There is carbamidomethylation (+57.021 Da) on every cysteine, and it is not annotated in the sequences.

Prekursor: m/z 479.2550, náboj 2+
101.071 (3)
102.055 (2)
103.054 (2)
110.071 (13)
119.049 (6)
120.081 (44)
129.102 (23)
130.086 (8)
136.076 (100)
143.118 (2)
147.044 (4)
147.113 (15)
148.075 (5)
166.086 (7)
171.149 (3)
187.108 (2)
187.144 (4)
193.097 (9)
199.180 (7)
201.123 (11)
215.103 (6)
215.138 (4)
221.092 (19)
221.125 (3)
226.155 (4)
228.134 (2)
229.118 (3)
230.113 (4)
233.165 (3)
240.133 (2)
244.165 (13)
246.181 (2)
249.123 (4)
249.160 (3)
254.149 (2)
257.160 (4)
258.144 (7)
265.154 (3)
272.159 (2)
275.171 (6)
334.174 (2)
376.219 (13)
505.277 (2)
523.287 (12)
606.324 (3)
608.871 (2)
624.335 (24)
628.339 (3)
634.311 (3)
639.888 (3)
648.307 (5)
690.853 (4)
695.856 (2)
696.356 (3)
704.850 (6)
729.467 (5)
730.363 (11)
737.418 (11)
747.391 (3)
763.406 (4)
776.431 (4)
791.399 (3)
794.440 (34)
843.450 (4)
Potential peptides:
* YGLTFTQK, probability 0.99
Modifications: none
Bond coverage: 7 of 7
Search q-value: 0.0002
Protein: Non-selective voltage-gated ion channel VDAC3 (VDAC3, Q9Y277)
Location: 67-74
Protein's organism: Homo sapiens
Measured neutral mass: 956.495 Da
Peptide ends: one end was not made by the enzyme
Order taken from the database: none
Annotated peaks: 136.076 imm(Y); 120.081 imm(F); 794.440 y7; 624.335 y5; 129.102 y1-H2O; 221.092 b2; 147.113 y1; 376.219 y3; 523.287 y4; 737.418 y6; 193.097 a2; 130.086 y1-NH3; 258.144 y2-NH3; 275.171 y2; 257.160 y2-H2O; 776.431 y7-H2O; 249.123 int. TF; 187.144 int. LT-CO; 215.138 int. LT; 230.113 int. TQ; 606.324 y5-H2O; 101.071 imm(Q); 272.159 int. GLT; 254.149 int. GLT-H2O; 505.277 y4-H2O; 334.174 b3

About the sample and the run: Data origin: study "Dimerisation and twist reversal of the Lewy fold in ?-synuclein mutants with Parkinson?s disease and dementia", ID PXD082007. Species sampled: Homo sapiens. Sample conditions: material: brain; extract: sarkosyl-insoluble fraction; method: label-free LC-MS/MS, Q Exactive Plus. Digestion was done with trypsin. The peptide ions were fragmented by HCD.